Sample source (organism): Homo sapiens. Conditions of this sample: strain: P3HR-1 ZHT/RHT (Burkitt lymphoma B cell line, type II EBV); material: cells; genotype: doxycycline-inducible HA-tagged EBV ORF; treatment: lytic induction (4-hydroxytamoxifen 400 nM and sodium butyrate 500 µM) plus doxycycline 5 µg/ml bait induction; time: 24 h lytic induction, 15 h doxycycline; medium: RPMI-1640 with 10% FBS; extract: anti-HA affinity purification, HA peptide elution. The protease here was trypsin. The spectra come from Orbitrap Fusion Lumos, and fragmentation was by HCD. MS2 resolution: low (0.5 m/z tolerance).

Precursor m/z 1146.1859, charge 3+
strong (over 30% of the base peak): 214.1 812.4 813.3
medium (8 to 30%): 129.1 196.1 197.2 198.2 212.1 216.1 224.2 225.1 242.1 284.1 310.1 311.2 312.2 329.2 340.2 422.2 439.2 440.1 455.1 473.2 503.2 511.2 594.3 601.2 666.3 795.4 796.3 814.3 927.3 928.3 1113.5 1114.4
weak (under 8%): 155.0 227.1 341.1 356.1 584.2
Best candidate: QLSQATAAATNHTTDNGVGPEEESVDPNQYYK isolated at M+1, probability 40%; else QLSQATAAATNHTTDN[+0.9840]GVGPEEESVDPNQYYK, probability 30%; else QLSQATAAATNHTTDNGVGPEEESVDPN[+0.9840]QYYK, probability 10%; else QLSQATAAATN[+0.9840]HTTDNGVGPEEESVDPNQYYK, probability 5%
Precursor neutral mass: 3435.536 Da (M+1 peak)
Peak assignments, taking the likeliest candidate: {"y1-H2O": 129.1, "a2": 214.1, "b2": 242.1, "y2": 310.1, "b3-H2O": 311.2, "b3": 329.2, "b4-H2O": 439.2, "b4-NH3": 440.1, "y3-H2O or y7-H2O²⁺": 455.1, "y3": 473.2, "b5-NH3": 511.2, "y4-NH3": 584.2, "y4": 601.2, "y6-NH3": 795.4, "y6-NH3+i": 796.3, "y6": 812.4, "y7": 927.3, "y9": 1113.5, "y9+i": 1114.4}